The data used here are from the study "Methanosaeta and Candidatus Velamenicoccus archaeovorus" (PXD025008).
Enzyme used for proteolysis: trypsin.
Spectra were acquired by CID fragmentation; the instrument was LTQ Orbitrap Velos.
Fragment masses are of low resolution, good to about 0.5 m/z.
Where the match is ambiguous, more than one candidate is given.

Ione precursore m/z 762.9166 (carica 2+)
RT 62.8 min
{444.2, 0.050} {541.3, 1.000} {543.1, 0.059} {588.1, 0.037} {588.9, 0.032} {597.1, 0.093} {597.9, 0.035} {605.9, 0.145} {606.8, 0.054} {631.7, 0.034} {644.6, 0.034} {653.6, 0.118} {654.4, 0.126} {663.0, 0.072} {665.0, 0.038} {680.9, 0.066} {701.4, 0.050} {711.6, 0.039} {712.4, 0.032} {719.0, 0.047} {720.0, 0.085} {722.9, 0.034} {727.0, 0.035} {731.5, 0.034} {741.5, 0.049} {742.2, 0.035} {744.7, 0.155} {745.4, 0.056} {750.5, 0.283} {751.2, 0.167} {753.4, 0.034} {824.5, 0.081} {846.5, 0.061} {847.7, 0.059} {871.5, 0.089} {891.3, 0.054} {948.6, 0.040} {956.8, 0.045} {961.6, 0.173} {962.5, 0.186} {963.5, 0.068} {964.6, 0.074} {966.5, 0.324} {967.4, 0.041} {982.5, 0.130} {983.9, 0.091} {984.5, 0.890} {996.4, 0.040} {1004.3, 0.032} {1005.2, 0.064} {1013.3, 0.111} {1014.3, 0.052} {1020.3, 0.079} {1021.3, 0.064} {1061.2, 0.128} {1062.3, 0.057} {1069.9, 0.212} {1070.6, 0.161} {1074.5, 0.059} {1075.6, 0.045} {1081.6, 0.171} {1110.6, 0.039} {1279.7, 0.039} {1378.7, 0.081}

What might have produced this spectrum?
DASAVVGTGLLPPTVQ [99%]

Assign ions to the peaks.
541.3 is y5, 984.5 is b11, 966.5 is b11-H2O, 750.5 is y7-NH3, 1081.6 is y11 or b12, 982.5 is y10, 654.4 is y6, 871.5 is b10, 824.5 is y8, 1378.7 is b15, 964.6 is y10-H2O, 701.4 is b8, 967.4 is b11-H2O iso1, 1279.7 is b14

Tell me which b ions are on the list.
b8, b10, b11, b14 and b15.

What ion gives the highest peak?
Ion y5 is the peak at m/z 541.3: the last 5 residues (PPTVQ), charge 1+.

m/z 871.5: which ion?
It is b10 at m/z 871.5: the first 10 residues (DASAVVGTGL), charge 1+.

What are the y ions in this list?
y5, y6, y8 and y10.